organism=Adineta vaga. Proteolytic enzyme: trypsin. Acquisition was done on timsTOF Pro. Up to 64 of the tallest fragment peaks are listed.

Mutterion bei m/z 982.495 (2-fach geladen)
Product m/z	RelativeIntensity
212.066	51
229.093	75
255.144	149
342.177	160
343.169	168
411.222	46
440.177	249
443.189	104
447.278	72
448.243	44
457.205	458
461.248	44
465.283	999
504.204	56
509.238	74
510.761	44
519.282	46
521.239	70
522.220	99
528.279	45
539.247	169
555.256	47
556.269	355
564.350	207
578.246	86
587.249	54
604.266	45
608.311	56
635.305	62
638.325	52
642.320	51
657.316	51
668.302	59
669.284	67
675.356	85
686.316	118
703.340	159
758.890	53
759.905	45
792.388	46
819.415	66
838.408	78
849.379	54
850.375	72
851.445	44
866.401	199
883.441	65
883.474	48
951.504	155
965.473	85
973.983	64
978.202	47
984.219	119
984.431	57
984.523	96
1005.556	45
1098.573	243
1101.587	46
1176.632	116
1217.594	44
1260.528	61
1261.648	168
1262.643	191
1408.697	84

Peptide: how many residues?
16 residues in total.

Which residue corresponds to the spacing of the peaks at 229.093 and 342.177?
Gap of 113.084 observed, consistent with residue mass 113.084 for leucine or isoleucine (L/I).

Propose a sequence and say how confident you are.
NNLDVFYFNC[Carbamidomethyl]IVPIHV (0.99)

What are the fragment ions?
y4 = 465.283, b4 = 457.205, b5 = 556.269, b4-NH3 = 440.177, y9 = 1098.573, y5 = 564.350, b7 = 866.401, y10 13C = 1262.643, b5-NH3 = 539.247, y10 = 1261.648, b3 = 342.177, b6 = 703.340, y8 = 951.504, y2 = 255.144, b6-NH3 = 686.316, y11 = 1408.697, a7 = 838.408, b2 = 229.093, prec-NH3^2 = 973.983, b7-NH3 = 849.379, b2-NH3 = 212.066, a5 = 528.279

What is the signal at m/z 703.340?
The signal at m/z 703.340 is annotated b6: the first 6 residues (NNLDVF), charge 1+.